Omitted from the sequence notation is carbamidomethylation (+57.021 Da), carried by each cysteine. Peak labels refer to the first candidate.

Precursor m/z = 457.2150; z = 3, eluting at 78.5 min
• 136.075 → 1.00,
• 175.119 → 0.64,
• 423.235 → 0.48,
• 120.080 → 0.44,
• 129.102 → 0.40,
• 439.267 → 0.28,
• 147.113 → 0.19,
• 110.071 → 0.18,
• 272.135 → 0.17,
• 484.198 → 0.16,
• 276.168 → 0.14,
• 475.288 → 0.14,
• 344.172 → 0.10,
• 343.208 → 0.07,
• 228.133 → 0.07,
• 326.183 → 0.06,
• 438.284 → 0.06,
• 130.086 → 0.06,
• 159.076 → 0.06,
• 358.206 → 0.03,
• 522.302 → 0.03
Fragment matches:
175.119: y1
276.168: y2
423.235: y3
522.302: y4
484.198: b4
110.071: imm(H)
120.080: imm(F)
136.075: imm(Y)
ID: M[Oxidation]HQAYSNVFTR
Match confidence: 99%
Modified residues: oxidation on M1
Mass error: -0.9 ppm
Intensity explained: 64%
From protein: Proline--tRNA ligase (proS, Q88NK2)
Location: 177-187
Taxon: Pseudomonas putida
Observed mass: 1368.623 Da
Residues whose order the peaks leave open: M1-A4, Y5-N7

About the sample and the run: Sampled organism(s): Pseudomonas putida KT2440. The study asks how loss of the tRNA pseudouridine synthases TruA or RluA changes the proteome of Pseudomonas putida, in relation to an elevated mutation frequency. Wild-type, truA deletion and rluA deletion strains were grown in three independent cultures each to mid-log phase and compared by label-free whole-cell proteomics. Recorded for this sample: strain: PaW85 (KT2440 isogenic); material: whole cells; genotype: wild type; medium: M9 glucose + casamino acids; time: mid-log phase. Digestion: trypsin. Spectra from LTQ Orbitrap XL.